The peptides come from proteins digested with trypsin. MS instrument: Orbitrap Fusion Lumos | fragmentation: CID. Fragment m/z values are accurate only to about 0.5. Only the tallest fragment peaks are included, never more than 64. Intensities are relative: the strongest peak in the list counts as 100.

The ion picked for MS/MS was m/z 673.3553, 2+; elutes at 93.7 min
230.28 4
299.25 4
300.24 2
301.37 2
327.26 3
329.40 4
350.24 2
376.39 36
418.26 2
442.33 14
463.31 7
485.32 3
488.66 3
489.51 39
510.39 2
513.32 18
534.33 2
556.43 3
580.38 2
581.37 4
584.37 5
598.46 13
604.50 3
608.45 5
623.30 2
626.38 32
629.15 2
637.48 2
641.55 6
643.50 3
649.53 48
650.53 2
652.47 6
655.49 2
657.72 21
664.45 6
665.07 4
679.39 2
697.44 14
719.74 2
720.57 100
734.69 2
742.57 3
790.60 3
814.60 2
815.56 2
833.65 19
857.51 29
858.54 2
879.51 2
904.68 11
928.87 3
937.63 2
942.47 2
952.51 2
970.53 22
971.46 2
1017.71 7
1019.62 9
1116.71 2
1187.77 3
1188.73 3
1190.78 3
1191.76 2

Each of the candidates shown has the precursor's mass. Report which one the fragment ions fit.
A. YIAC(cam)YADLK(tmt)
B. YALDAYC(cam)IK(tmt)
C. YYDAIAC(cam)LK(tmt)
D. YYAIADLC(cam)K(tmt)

Choice C, YYDAIAC(cam)LK(tmt). Matched b and y ions stand at 6 for A, 10 for B, 15 for C and 8 for D.

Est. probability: 0.99
Peak labels:
  720.57 y4
  649.53 y3
  489.51 y2
  376.39 y1
  626.38 b5
  857.51 b7
  970.53 b8
  833.65 y5
  513.32 b4
  697.44 b6
  442.33 b3
  598.46 a5
  904.68 y6
  1019.62 y7
  664.45 precursor-H2O 2+
  608.45 b5-H2O
  299.25 a2
  485.32 a4
  327.26 b2
  510.39 y7 2+
  650.53 y3 13C
  952.51 b8-H2O
  971.46 b8 13C
  679.39 b6-H2O
  858.54 b7 13C